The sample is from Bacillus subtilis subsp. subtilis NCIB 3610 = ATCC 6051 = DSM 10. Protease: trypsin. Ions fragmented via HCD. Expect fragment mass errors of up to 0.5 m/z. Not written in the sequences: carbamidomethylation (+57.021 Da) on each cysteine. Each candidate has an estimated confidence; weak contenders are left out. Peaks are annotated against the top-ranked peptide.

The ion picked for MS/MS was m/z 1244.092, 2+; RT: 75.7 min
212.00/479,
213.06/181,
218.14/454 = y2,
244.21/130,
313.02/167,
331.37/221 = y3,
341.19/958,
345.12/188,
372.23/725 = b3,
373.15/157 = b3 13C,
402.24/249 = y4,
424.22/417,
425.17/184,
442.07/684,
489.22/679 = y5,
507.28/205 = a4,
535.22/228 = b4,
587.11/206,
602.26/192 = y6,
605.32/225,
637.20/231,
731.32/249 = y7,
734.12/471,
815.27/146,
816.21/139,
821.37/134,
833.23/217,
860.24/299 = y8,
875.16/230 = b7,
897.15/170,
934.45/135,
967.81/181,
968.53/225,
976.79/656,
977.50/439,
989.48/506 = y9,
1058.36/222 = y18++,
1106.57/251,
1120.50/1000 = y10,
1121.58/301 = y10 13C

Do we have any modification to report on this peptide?
Yes, record cyclisation to pyroglutamate on the N-terminus.

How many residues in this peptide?
A total of 21 residues.

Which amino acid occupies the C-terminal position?
Lysine, K.

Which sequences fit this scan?
1) (-17.03)-QIFYPNETYEVMEEEISALAK (99%)

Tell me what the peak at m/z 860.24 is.
m/z 860.24 is labelled y8, which refers to the last 8 residues (EEISALAK), charge 1+.

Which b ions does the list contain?
b3, b4 and b7.

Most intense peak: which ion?
Peak m/z 1120.50 -> y10: the last 10 residues (MEEEISALAK), charge 1+.